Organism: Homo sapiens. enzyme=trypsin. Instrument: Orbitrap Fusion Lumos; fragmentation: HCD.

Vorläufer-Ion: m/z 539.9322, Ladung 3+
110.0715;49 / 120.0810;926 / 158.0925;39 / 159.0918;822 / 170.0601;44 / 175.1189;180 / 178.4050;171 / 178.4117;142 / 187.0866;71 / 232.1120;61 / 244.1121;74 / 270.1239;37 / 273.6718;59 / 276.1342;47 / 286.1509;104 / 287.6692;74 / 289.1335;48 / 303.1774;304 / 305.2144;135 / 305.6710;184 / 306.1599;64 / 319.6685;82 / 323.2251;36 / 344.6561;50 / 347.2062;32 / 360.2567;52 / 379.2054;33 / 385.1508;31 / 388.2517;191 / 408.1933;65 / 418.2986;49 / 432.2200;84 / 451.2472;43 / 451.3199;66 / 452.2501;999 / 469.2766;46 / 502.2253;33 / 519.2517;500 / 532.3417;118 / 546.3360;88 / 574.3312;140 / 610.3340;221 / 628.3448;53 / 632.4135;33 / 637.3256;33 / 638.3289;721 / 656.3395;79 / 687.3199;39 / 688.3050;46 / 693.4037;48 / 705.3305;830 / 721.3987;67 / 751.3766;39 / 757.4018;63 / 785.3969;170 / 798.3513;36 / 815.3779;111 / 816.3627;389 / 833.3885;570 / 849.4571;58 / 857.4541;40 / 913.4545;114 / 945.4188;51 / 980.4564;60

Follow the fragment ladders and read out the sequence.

The neutral mass calculated from the precursor m/z 539.9322 and charge 3+ is 1616.775 Da.

Start at 19.018 (water plus a proton) and follow the y series from the C-terminus:
y1 175.1189: +156.1011 = R
y2 303.1774: +128.0585 = Q
y3 432.2200: +129.0426 = E
y4 519.2517: +87.0317 = S
y5 705.3305: +186.0788 = W
y6 833.3885: +128.0580 = Q
y7 980.4564: +147.0679 = F
Beyond the last y ion, up to the whole peptide (MH+): 637.33 = a gap that fits M(+15.99) + W, after taking off the terminal +304.21 (order open)

b series (read from the N-terminus; start 1.007, a proton):
b1 452.2501: +451.2428 = M(+15.99) with the terminal +304.21
b2 638.3289: +186.0788 = W
b3 785.3969: +147.0680 = F
b4 913.4545: +128.0576 = Q

[+304.2071]-M[+15.9949]WFQWSEQR, calculated mass 1616.773 Da, is the peptide that was matched.

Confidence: confident, 99%
Peaks accounted for: 452.25: b1, 120.08: Imm-F, 705.33: y5, 159.09: Imm-W, 638.33: b2, 833.39: y6, 519.25: y4, 816.36: y6-NH3, 303.18: y2, 610.33: a2, 175.12: y1, 785.40: b3, 574.33: b2-CH4SO, 305.21: intact tag, 913.45: b4, 815.38: y6-H2O, 286.15: y2-NH3, 432.22: y3, 721.40: b3-CH4SO, 408.19: y6-H2O++, 757.40: a3, 980.46: y7, 849.46: b4-CH4SO, 344.66: y5-NH3++, 276.13: internal FQ, 688.31: y5-NH3, 158.09: y1-NH3, 687.32: y5-H2O, 502.23: y4-NH3